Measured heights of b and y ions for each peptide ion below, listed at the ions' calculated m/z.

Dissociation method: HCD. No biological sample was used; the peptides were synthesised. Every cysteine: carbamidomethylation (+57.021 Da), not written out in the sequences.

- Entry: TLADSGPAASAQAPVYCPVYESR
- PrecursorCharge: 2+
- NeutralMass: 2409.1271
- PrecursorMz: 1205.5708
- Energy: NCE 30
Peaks
1269.593|100 (y10); 750.378|46 (y6); 1340.630|35 (y11); 910.409|34 (y7); 1626.758|24 (y14); 1073.472|21 (y8); 554.257|19 (y4); 1468.689|17 (y12)
262.151|15 (y2); 1539.726|12 (y13); 391.194|10 (y3); 1697.795|9 (y15); 784.384|8 (b9); 1141.548|8 (b13); 713.346|7 (b8); 175.119|4 (y1)
215.139|4 (b2); 933.446|3 (y17^2); 942.453|3 (b11)
//

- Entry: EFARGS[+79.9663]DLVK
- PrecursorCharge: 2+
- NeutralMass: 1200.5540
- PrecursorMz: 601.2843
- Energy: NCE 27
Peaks
147.113|100 (y1); 246.181|37 (y2); 359.265|36 (y3); 956.387|33 (b8); 1055.456|32 (b9); 843.303|19 (b7); 536.763|15 (y9^2); 474.292|13 (y4)
504.257|5 (b4); 925.450|5 (y8)
//

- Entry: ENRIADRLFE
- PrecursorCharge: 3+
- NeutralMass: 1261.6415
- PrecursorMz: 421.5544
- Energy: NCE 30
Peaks
148.060|100 (y1); 679.341|90 (y5); 750.378|84 (y6); 567.307|74 (y9^2); 428.225|71 (b7^2); 558.301|29 (b9^2); 295.129|26 (y2); 400.194|26 (b3)
564.314|26 (y4); 510.285|19 (y8^2); 484.767|16 (b8^2); 513.278|10 (b4); 699.342|6 (b6)
//

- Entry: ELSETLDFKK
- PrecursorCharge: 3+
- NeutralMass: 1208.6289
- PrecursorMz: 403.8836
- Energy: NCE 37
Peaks
537.303|100 (y4); 422.276|91 (y3); 275.208|85 (y2); 330.166|72 (b3); 147.113|60 (y1); 751.435|57 (y6); 650.387|41 (y5); 211.642|27 (y3^2)
243.134|7 (b2); 325.697|5 (y5^2); 376.221|4 (y6^2); 459.209|4 (b4); 880.477|4 (y7); 269.155|3 (y4^2); 967.509|3 (y8); 484.258|2 (y8^2)
//

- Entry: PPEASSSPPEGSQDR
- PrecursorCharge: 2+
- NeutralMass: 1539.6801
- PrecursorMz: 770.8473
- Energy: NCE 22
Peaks
885.406|100 (y8); 722.321|91 (y14^2); 656.289|65 (b7); 562.258|35 (y5); 175.119|30 (y1); 1366.576|30 (b14); 979.437|23 (b10); 972.438|19 (y9)
1146.502|17 (y11); 395.193|16 (b4); 1059.470|15 (y10); 324.155|9 (b3); 569.257|9 (b6); 1217.539|7 (y12); 1346.582|7 (y13); 482.225|6 (b5)
673.795|6 (y13^2)
//

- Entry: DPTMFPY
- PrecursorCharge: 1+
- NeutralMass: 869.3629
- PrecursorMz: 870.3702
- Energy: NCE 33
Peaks
314.135|100 (b3); 279.134|95 (y2); 445.175|45 (b4); 592.244|44 (b5); 426.202|33 (y3); 213.087|8 (b2); 182.081|4 (y1)
//

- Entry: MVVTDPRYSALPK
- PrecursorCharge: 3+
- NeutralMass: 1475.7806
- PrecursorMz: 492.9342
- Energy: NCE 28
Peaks
466.272|100 (y8^2); 623.843|47 (y11^2); 244.166|18 (y2); 231.116|17 (b2); 673.377|17 (y12^2); 330.185|5 (b3); 574.309|5 (y10^2); 546.259|3 (b5)
147.113|2 (y1); 643.312|2 (b6); 931.536|1 (y8)
//

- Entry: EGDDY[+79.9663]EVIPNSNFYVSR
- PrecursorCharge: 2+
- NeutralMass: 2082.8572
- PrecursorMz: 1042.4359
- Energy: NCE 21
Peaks
1083.522|100 (y9); 1001.350|48 (b8); 888.266|20 (b7); 1196.606|12 (y10); 262.151|3 (y2); 789.197|3 (b6); 1295.674|3 (y11); 361.219|2 (y3)
524.283|2 (y4); 1413.521|2 (b12)
//

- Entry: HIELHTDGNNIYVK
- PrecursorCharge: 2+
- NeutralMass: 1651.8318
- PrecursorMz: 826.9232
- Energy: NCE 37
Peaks
566.263|100 (b10^2); 251.150|47 (b2); 380.193|26 (b3); 509.241|24 (b9^2); 147.113|23 (y1); 1131.518|18 (b10); 409.245|17 (y3); 246.181|16 (y2)
493.277|15 (b4); 622.805|13 (b11^2); 630.336|10 (b5); 423.709|7 (b7^2); 846.410|7 (b7); 1017.475|7 (b9); 1023.511|7 (y9); 1160.569|7 (y10)
807.436|6 (y7); 1244.602|6 (b11); 1402.696|5 (y12); 452.220|4 (b8^2); 731.383|4 (b6); 922.463|4 (y8); 903.432|3 (b8); 1273.654|3 (y11)
522.329|2 (y4); 580.788|2 (y10^2); 1407.665|2 (b12)
//

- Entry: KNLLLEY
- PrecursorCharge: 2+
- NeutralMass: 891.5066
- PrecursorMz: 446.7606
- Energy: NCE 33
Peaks
182.081|100 (y1); 469.313|35 (b4); 582.397|24 (b5); 356.229|19 (b3); 711.440|10 (b6); 311.124|2 (y2)
//

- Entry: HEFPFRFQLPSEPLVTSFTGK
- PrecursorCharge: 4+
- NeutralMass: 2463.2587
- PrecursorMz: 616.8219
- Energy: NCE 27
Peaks
758.373|100 (b12^2); 640.330|54 (y6); 739.398|47 (y7); 475.271|40 (y9^2); 863.441|33 (b14^2); 601.809|29 (b9^2); 693.851|15 (b11^2); 539.282|14 (y5)
949.535|13 (y9); 267.109|10 (b2); 806.899|9 (b13^2); 852.483|9 (y8); 1202.611|7 (b9); 545.267|6 (b8^2); 305.182|4 (y3); 538.268|4 (b13^3)
642.668|4 (b16^3); 147.113|3 (y1); 320.669|3 (y6^2); 370.203|3 (y7^2); 414.177|3 (b3); 452.250|3 (y4); 650.335|3 (b10^2); 912.975|3 (b15^2)
204.134|2 (y2); 433.893|2 (b10^3); 631.835|1 (y12^2)
//

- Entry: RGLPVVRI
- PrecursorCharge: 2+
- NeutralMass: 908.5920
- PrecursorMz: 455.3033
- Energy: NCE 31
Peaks
523.335|100 (b5); 583.393|68 (y5); 389.756|58 (b7^2); 622.404|58 (b6); 753.498|37 (y7); 327.214|32 (b3); 132.102|16 (y1); 696.477|16 (y6)
212.637|11 (b4^2); 292.200|11 (y5^2)
//